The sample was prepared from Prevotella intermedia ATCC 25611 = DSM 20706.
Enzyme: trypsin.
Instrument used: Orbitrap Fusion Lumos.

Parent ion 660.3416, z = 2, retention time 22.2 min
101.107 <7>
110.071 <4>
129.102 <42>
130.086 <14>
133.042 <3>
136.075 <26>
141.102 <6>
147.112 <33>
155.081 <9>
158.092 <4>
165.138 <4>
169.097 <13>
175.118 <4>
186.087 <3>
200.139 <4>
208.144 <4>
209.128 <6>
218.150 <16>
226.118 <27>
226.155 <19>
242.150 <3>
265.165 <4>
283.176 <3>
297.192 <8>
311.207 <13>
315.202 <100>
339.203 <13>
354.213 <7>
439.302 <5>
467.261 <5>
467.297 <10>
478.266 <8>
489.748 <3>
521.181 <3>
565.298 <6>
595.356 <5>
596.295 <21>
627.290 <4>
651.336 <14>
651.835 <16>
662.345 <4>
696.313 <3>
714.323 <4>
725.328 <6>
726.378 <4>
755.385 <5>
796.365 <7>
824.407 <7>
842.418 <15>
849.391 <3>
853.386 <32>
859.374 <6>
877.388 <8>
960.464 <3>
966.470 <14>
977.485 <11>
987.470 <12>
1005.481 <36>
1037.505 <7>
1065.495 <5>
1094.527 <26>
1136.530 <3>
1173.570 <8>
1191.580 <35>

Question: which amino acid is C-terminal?
Lysine, symbol K.

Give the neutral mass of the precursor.
(m/z − 1.00728) × 2 = 1318.669 Da.

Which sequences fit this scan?
KPGAIGAC[Carbamidomethyl]SYPAK
Posterior probability: 99%
Could also be: n/a

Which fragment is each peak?
101.107 (a1) | 129.102 (y1-H2O) | 130.086 (y1-NH3) | 133.042 (Imm-C(cam)) | 136.075 (Imm-Y) | 141.102 (int(PA-CO)) | 147.112 (y1) | 155.081 (int(PG)) | 169.097 (int(PA)) | 200.139 (y2-H2O) | 208.144 (b2-H2O) | 209.128 (b2-NH3) | 218.150 (y2) | 226.118 (int(PGA)) | 226.155 (b2) | 242.150 (int(GAI)) | 265.165 (b3-H2O) | 283.176 (b3) | 297.192 (y3-H2O) | 315.202 (y3) | 339.203 (int(PGAI)) | 354.213 (b4) | 439.302 (a5) | 467.261 (int(PGAIGA)) | 467.297 (b5) | 478.266 (y4) | 565.298 (y5) | 595.356 (b7) | 596.295 (y12++) | 651.336 (precursor-H2O++) | 651.835 (precursor-H2O++ isotope) | 725.328 (y6) | 755.385 (b8) | 796.365 (y7) | 824.407 (b9-H2O) | 842.418 (b9) | 853.386 (y8) | 966.470 (y9) | 977.485 (a10) | 987.470 (b10-H2O) | 1005.481 (b10) | 1037.505 (y10) | 1094.527 (y11) | 1173.570 (b12) | 1191.580 (y12)

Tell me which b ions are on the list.
b2, b3, b4, b5, b7, b8, b9, b10 and b12.

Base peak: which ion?
Assignment for m/z 315.202: y3, i.e. the last 3 residues (PAK), charge 1+.

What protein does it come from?
Large ribosomal subunit protein uL3 (rplC, A0A0S3UJT6), residues 141 to 153.

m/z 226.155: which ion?
The identity of the m/z 226.155 peak is b2: the first 2 residues (KP), charge 1+.